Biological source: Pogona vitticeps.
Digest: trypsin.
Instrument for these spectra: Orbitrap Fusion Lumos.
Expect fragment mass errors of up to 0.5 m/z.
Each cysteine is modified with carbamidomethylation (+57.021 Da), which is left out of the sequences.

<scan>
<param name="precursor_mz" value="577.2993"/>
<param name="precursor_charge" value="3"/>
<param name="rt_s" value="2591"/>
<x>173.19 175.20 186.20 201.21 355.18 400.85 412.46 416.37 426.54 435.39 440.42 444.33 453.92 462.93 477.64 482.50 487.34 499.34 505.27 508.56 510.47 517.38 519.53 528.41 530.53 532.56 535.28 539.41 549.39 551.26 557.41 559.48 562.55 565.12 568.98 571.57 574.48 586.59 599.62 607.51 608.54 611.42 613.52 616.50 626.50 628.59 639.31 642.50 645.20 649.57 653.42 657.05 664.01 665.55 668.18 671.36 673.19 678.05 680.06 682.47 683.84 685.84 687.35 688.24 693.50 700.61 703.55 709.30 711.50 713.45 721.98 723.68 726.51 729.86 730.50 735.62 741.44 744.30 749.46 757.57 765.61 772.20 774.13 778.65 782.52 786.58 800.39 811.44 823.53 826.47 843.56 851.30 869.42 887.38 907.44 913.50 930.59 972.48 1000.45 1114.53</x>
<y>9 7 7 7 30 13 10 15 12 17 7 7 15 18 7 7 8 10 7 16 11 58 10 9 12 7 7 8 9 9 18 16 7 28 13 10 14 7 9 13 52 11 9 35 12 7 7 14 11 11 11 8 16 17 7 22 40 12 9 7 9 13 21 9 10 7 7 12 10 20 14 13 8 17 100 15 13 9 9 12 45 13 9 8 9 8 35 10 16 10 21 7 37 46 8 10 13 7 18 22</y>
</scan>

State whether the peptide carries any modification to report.
Negative.

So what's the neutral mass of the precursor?
M = (m/z − 1.00728) × 3 = 1728.876 Da.

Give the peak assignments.
175.20 y1 +R; 416.37 y3 +LQ; 517.38 y4 +T; 616.50 y5 +V; 730.50 y6 +N; 843.56 y7 +L; 930.59 y8 +S; 530.53 y9(2+) +E; 557.41 b5; 671.36 b6 +N; 800.39 b7 +E; 400.85 b7(2+); 887.38 b8 +S; 444.33 b8(2+); 1000.45 b9 +L; 1114.53 b10 +N; 607.51 b11(2+) +V; 778.65 b14(2+) +TLQ; 499.34 y4-H2O; 713.45 y6-NH3; 869.42 b8-H2O; 571.57 prec-H2O(3+)

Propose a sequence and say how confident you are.
  EREAANESLNVTLQR (secure)

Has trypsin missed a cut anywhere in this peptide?
1, after R2.

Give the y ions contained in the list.
y1, y3, y4, y5, y6, y7, y8 and y9.